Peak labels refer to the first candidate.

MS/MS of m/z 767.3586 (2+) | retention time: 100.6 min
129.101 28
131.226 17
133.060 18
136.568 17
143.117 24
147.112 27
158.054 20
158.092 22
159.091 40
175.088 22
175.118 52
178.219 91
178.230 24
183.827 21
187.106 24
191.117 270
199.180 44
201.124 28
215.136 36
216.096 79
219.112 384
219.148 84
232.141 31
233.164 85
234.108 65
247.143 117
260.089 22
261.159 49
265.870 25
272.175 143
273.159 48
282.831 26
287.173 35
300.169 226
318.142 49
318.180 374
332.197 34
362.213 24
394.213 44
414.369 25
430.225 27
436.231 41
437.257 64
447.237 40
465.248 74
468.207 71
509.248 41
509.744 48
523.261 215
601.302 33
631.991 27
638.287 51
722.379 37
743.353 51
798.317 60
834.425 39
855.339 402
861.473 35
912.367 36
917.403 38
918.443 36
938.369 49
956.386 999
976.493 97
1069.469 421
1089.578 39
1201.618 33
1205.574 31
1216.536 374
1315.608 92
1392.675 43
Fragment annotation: 175.118 = y(1) | 232.141 = y(2) | 436.231 = y(4) | 523.261 = y(5) | 638.287 = y(6) | 798.317 = y(7) | 855.339 = y(8) | 956.386 = y(9) | 1069.469 = y(10) | 1216.536 = y(11) | 1315.608 = y(12) | 219.112 = b(2) | 318.180 = b(3) | 465.248 = b(4) | 158.092 = y(1)-NH3 | 938.369 = y(9)-H2O | 300.169 = b(3)-H2O | 447.237 = b(4)-H2O | 191.117 = a(2) | 215.136 = internal IT | 219.148 = internal FV-CO | 233.164 = internal FI-CO | 247.143 = internal FV | 260.089 = internal DSG | 261.159 = internal FI | 394.213 = internal FVF
Putative peptide: AFVFITGC[Carbamidomethyl]DSGFGR
Reliability: 99%
Mods: carbamidomethylation on C8 | Chemical formula: C69H100N18O20S | Intensity explained: 72% | From protein: Retinol dehydrogenase 5 (RDH5, Q92781) | Location: 29-42 | Protein's organism: Homo sapiens | Precursor neutral mass: 1532.703 Da | Peptide ends: one end was not made by the enzyme | Stretches of unproven order: A1-F2, G11-F12

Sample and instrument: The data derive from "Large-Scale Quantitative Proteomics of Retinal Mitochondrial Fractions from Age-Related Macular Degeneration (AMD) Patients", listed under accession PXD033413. Taxon: Homo sapiens. Sample details: material: retinal pigment epithelium, organelle-enriched fraction; clinical group: early AMD (Minnesota Grading System stage 2). The peptides come from proteins digested with trypsin. The experiment used Orbitrap Fusion Lumos as its mass spectrometer.